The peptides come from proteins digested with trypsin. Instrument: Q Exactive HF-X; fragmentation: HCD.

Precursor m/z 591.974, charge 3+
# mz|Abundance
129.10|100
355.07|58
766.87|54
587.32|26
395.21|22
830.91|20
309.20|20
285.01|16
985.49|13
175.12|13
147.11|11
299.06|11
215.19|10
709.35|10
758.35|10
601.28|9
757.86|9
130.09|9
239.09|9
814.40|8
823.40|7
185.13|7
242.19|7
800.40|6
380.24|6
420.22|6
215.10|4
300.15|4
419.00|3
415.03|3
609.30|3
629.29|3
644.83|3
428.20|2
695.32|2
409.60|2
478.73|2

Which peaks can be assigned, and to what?
147.11 [y1], 395.21 [y7++], 587.32 [y10++], 644.83 [y11++], 709.35 [y12++], 766.87 [y13++], 830.91 [y14++], 242.19 [b2], 601.28 [b5], 985.49 [b8], 814.40 [b14++], 129.10 [y1-H2O], 130.09 [y1-NH3], 757.86 [y13-H2O++], 758.35 [y13-NH3++]

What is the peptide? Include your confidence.
LKDEDLRDSRQEAAK
Estimated confidence: confident
Lower-ranked matches: none in contention

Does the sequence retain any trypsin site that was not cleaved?
Missed sites: 3, after K2, R7 and R10.

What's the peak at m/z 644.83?
m/z 644.83 is identified as y11++, representing the last 11 residues (DLRDSRQEAAK), charge 2+.

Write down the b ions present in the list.
b2, b5, b8 and b14.